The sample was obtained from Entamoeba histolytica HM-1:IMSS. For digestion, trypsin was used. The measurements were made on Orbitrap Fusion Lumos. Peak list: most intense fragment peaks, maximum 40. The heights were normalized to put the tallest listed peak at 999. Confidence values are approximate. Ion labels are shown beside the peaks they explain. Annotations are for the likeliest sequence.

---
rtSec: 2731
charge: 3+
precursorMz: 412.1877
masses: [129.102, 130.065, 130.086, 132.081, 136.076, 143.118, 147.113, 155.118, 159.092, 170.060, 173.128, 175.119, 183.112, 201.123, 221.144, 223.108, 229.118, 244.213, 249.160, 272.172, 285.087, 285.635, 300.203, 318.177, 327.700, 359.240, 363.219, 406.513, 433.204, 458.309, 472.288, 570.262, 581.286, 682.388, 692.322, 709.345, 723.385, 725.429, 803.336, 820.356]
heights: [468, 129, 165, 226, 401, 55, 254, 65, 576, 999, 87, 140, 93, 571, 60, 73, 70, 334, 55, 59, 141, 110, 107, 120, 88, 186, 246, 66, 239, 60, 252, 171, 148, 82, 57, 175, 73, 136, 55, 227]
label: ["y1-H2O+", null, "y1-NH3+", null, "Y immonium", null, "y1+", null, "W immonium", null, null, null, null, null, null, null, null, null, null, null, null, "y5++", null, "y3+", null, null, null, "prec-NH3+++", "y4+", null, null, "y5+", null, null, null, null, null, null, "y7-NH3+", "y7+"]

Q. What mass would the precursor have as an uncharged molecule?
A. Applying (m/z − 1.00728) × 3 yields 1233.541 Da.

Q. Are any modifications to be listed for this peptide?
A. Yes, specifically deamidation on N7.

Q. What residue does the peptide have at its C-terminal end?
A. Lysine, i.e. K.

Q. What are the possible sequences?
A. WDISYHN[+0.9840]GNK
Confidence: secure, 98%

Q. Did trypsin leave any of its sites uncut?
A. No missed cleavages.

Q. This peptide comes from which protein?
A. Adenylyl cyclase-associated protein (EHI_136150, C4M295), residues 322 to 331 (other genes whose proteins hold it: 1).

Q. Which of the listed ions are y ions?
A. y1, y3, y4, y5 and y7.